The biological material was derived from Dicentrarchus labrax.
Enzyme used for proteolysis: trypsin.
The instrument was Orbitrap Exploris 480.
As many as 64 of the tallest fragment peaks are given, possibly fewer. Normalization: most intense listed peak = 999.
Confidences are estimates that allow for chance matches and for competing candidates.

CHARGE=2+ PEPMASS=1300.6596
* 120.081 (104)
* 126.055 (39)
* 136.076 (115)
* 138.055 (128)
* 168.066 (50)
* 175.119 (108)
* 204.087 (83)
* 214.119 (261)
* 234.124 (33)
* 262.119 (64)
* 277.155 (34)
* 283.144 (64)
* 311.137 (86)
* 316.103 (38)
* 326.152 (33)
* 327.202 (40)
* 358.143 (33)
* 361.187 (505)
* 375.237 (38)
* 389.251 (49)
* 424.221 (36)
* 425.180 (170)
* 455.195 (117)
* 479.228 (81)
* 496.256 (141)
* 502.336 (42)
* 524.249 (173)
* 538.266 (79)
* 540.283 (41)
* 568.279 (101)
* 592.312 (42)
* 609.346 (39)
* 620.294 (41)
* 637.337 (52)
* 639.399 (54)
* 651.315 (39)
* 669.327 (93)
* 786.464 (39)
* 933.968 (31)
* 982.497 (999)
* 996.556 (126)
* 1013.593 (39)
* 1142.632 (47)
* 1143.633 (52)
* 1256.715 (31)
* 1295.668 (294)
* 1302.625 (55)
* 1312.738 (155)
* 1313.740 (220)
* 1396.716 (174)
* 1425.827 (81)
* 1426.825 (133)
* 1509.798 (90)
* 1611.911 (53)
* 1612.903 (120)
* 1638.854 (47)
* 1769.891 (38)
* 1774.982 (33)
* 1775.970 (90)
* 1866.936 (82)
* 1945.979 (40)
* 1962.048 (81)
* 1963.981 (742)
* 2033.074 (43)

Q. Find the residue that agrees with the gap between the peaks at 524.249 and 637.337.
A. Here the gap is 113.088, a match for leucine or isoleucine (L/I) with its residue mass of 113.084.

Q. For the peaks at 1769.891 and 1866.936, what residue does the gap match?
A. The gap comes to 97.045. The residue that fits is proline (P), residue mass 97.053.

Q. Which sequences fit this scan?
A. VNFYIPPMEITPSDMTYLILSR [almost certain]

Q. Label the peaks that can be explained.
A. 982.497 [y17^2+], 1963.981 [y17], 361.187 [b3], 1295.668 [y11], 214.119 [b2], 1396.716 [y12], 524.249 [b4], 425.180 [internal NFY], 496.256 [a4], 996.556 [y8], 455.195 [internal PPME], 136.076 [immonium Y], 175.119 [y1], 120.081 [immonium F], 568.279 [internal PPMEI], 669.327 [internal PPMEIT], 1509.798 [y13], 311.137 [internal FY], 1866.936 [y16], 538.266 [internal NFYI], 262.119 [internal NF], 283.144 [internal FY-CO], 637.337 [b5], 1638.854 [y14], 1945.979 [y17-H2O], 1769.891 [y15], 375.237 [y3], 424.221 [internal FYI], 277.155 [internal YI], 358.143 [internal PME], 326.152 [internal PPM], 234.124 [internal NF-CO], 933.968 [y16^2+]

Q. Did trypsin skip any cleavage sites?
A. Count: 0.